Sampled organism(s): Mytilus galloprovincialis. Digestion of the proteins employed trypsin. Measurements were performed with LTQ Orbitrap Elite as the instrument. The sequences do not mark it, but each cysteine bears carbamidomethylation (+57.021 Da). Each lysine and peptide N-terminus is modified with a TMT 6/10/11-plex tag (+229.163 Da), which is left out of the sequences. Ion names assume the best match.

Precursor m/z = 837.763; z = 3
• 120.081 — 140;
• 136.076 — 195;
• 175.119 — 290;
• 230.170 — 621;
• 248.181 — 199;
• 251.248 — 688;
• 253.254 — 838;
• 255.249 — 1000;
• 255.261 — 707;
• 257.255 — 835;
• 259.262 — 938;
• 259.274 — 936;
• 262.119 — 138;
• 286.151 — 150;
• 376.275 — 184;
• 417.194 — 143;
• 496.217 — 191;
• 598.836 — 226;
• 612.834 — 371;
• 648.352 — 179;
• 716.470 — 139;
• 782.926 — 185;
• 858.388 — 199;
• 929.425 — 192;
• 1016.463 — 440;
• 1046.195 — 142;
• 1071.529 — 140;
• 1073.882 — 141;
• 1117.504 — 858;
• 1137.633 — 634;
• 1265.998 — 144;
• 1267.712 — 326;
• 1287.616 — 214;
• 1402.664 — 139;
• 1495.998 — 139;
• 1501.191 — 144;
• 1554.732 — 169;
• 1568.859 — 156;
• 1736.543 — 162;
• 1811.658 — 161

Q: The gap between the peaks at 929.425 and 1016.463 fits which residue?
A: The residue matching the gap of 87.038 is serine (S), residue mass 87.032.

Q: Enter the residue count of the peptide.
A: It has 18 residues.

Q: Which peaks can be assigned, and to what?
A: [(120.08, "F immonium"), (136.08, "Y immonium"), (175.12, "y1"), (230.17, "intact tag"), (286.15, "y2-NH3"), (417.19, "y3-NH3"), (496.22, "int AFNY"), (612.83, "b7²⁺"), (648.35, "b8²⁺"), (716.47, "b2"), (782.93, "b11-H2O²⁺"), (858.39, "y6"), (929.43, "y7"), (1016.46, "y8"), (1117.50, "y9"), (1137.63, "b6"), (1287.62, "y11")]

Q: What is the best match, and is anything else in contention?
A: KEYGSNSAVTSAFNYMQR (near certain)

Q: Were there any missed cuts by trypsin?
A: The count is 1, after K1.

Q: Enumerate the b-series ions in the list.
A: b2, b6, b7 and b8.